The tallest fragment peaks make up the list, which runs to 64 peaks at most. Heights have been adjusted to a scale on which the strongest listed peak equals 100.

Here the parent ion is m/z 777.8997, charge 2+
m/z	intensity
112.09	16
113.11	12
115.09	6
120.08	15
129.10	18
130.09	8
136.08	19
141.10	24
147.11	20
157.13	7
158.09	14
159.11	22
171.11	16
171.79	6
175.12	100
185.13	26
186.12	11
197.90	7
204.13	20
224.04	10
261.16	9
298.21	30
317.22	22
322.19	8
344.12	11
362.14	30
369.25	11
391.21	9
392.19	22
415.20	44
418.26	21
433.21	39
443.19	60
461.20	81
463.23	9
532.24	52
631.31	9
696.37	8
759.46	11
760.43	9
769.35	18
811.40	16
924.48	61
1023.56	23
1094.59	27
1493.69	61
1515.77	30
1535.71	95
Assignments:
- y1 +K, 147.11
- y2 +G, 204.13
- y3 +L, 317.22
- y4 +T, 418.26
- y6 +MF, 696.37
- y7 +D, 811.40
- y8 +L, 924.48
- y9 +V, 1023.56
- y10 +A, 1094.59
- b3 +[Gln->pyro-Glu]-QYS, 362.14
- b4 +V, 461.20
- b5 +A, 532.24
- b6 +V, 631.31
- y1-18, 129.10
- y1-17, 130.09
- y2-18, 186.12
- b3-18, 344.12
- b4-18, 443.19
- a4, 433.21
- int(VA), 171.11
- immonium F, 120.08
- immonium Y, 136.08
Best hit: [Gln->pyro-Glu]-QYSVAVLDMFTLGK [0.99]
Mods: cyclisation to pyroglutamate on the N-terminus; Formula: C72H111N15O21S; Calculated monoisotopic mass: 1553.7800 Da; Matched intensity: 49%; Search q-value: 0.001; Protein: Uncharacterized metallophosphoesterase YunD (yunD, O32133); Protein positions: 420-433; Taxon: Bacillus subtilis; Order taken from the database: Q1-S3, M9-F10

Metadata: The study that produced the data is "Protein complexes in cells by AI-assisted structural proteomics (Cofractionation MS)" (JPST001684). Taxon: Bacillus subtilis subsp. subtilis str. 168. Sample details: strain: 168. Digestion enzyme: trypsin. Tandem mass spectra were obtained on Q Exactive.